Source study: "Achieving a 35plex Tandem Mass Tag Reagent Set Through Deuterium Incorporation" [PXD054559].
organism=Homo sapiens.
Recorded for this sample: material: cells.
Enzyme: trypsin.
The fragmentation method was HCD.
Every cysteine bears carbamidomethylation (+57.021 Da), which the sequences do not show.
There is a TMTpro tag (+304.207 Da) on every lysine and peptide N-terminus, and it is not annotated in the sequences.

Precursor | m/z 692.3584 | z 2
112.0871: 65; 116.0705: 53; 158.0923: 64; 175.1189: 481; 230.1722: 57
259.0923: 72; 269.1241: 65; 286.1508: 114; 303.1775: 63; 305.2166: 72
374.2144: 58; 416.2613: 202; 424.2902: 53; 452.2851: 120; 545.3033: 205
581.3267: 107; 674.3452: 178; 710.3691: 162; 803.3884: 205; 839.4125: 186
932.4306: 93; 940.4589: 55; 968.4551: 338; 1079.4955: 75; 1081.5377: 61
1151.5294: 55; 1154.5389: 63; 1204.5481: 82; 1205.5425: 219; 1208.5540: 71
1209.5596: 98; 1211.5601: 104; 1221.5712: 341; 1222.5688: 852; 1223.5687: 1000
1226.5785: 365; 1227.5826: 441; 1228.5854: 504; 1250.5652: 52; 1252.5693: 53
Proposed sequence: FEEEELQR (very high)
Mods: only the fixed ones
Formula: C54[13C]7H95N13[15N]2O21
Mass error: +1.4 ppm
Cleavages seen: 7 of 7
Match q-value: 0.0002
Taxon: Homo sapiens
Neutral mass: 1382.702 Da
Marked peaks:
175.1189 y1
303.1775 y2
416.2613 y3
545.3033 y4
674.3452 y5
803.3884 y6
932.4306 y7
452.2851 b1
581.3267 b2
710.3691 b3
839.4125 b4
968.4551 b5
1081.5377 b6
158.0923 y1-NH3
286.1508 y2-NH3
424.2902 a1
940.4589 a5
112.0871 imm(R-NH3)
305.2166 whole tag